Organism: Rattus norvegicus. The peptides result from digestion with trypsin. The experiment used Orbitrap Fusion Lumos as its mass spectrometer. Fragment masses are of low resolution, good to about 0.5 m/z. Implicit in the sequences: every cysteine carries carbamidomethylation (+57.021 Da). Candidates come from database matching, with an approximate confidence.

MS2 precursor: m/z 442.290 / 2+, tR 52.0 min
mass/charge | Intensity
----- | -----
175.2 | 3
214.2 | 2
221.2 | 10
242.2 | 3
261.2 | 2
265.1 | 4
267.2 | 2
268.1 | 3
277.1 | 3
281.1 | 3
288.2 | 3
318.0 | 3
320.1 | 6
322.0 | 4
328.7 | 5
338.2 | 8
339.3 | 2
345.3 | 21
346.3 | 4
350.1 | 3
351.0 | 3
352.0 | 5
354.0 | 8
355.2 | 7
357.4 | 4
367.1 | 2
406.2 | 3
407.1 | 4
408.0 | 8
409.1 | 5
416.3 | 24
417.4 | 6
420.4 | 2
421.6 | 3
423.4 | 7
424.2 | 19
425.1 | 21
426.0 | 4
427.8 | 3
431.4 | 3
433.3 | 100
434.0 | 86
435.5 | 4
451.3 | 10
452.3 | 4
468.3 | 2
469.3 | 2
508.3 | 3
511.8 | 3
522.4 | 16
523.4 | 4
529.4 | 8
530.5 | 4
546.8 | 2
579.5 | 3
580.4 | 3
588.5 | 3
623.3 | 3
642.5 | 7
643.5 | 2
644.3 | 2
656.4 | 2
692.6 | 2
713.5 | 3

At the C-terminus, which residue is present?
R, that is, arginine.

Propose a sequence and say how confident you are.
QLLLAGLR (0.99)

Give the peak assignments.
175.2 y1, 214.2 a2, 242.2 b2, 288.2 y2, 338.2 b3-NH3, 345.3 y3, 416.3 y4, 417.4 y4 isotope, 433.3 precursor-H2O²⁺, 451.3 b4-NH3, 452.3 b4-NH3 isotope, 468.3 b4, 522.4 b5-NH3, 523.4 b5-NH3 isotope, 529.4 y5, 530.5 y5 isotope, 579.5 b6-NH3, 642.5 y6, 643.5 y6 isotope, 692.6 b7-NH3

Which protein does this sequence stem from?
Gag-Pol polyprotein (Q6TXG6), residues 1351 to 1358 (other genes whose proteins hold it: 3).

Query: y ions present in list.
y1, y2, y3, y4, y5 and y6.

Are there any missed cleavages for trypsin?
No site was missed.

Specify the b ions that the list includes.
b2 and b4.